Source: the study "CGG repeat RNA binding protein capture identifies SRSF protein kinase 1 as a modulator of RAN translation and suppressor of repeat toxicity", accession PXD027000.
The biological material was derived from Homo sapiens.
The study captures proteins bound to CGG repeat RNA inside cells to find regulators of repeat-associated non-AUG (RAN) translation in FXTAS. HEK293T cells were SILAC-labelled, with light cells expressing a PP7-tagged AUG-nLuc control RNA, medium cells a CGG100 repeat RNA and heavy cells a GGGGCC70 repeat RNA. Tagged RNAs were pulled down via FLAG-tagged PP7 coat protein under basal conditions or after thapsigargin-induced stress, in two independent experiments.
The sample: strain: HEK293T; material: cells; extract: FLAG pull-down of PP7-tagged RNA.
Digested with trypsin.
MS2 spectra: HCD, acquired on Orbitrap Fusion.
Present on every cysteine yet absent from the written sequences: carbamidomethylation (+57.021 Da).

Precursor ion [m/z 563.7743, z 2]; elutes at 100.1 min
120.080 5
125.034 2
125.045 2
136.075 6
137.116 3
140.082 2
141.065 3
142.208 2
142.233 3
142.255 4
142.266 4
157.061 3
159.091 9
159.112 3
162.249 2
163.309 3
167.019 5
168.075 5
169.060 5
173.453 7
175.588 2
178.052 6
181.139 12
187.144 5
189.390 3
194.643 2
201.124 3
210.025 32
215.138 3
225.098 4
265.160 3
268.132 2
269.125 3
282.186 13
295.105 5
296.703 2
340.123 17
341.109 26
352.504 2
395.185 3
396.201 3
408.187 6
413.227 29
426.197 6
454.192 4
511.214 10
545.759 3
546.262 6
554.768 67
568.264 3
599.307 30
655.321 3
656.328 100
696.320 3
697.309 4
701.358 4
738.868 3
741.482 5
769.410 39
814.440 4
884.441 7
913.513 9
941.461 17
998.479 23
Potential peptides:
#1 QGGDLGWMTR(+6) (99%)
Modifications: a heavy SILAC label on R10 | Elemental formula: C41[13C]6H73N15O15S | Calculated mass: 1125.5333 Da | Precursor neutral mass: 1125.534 Da
Peak assignments: 159.09 -> imm(W), 168.08 -> b2-18, 169.06 -> b2-17, 181.14 -> y1, 225.10 -> b3-18, 265.16 -> y2-17, 282.19 -> y2, 340.12 -> b4-18, 341.11 -> b4-17, 396.20 -> y3-17, 413.23 -> y3, 454.19 -> b5-17, 511.21 -> b6-17, 554.77 -> prec-18^2, 599.31 -> y4, 656.33 -> y5, 769.41 -> y6, 884.44 -> y7, 941.46 -> y8, 998.48 -> y9